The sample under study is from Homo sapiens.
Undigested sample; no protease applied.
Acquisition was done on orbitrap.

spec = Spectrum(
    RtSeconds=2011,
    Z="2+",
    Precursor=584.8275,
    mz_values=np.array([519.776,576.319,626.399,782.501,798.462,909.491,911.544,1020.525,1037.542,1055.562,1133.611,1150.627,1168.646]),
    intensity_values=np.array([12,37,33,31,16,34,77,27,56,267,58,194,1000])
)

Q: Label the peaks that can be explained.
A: y5 at 626.399 | y6 at 782.501 | y7 at 911.544 | b7 at 909.491 | b8 at 1037.542 | b8-NH3 at 1020.525 | p at 1168.646

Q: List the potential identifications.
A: QEERPIRQI (0.99)

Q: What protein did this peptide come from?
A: Eukaryotic translation initiation factor 3 subunit K (EIF3K, Q9UBQ5), residues 94 to 102.

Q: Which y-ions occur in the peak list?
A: y5, y6 and y7.

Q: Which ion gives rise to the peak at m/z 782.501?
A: m/z 782.501 represents y6, namely the last 6 residues (RPIRQI), charge 1+.

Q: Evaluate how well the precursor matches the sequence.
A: Calculated m/z 584.8253 implies an error of +3.8 ppm.